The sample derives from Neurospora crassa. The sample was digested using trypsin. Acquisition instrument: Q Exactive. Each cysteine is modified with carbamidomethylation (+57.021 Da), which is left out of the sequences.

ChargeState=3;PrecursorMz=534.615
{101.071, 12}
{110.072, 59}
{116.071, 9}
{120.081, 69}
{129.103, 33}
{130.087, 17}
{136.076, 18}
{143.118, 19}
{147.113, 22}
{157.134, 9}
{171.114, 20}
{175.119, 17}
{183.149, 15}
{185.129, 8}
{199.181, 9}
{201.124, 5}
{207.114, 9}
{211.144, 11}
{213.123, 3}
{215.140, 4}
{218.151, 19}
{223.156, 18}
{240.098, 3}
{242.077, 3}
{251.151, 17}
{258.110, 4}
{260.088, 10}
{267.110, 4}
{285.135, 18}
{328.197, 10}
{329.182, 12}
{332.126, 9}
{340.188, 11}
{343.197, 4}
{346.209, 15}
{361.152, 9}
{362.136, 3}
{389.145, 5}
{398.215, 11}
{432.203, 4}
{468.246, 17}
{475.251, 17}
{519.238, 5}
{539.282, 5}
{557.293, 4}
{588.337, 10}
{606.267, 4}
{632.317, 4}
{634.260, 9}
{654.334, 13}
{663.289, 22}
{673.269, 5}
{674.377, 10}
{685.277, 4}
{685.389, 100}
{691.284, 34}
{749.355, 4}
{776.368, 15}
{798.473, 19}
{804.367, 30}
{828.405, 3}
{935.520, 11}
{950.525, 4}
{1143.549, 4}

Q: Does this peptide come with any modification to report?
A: No modification to report.

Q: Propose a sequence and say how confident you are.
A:
1. IGDSFFHIPLEQAK | 0.99

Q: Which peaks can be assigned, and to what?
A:
101.07 immonium Q
110.07 immonium H
120.08 immonium F
129.10 y1-H2O
130.09 y1-NH3
143.12 a2
147.11 y1
171.11 b2
183.15 internal IP-CO
201.12 y2-NH3
211.14 internal IP
218.15 y2
223.16 internal HI-CO
240.10 internal EQ-H2O
242.08 internal GDS-H2O
251.15 internal HI
258.11 internal EQ
260.09 internal GDS
285.14 internal FH
328.20 y3-H2O
329.18 y3-NH3
340.19 internal PLE
343.20 y6 2+
346.21 y3
432.20 internal FFH
468.25 internal PLEQ
475.25 y4
519.24 internal SFFH
539.28 internal PLEQA
588.34 y5
685.39 y6
798.47 y7
804.37 b7

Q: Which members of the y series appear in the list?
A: y1, y2, y3, y4, y5, y6 and y7.

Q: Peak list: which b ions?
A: b2 and b7.

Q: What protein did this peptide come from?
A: Prefoldin subunit 4 (NCU03401, Q7RY10), residues 76 to 89.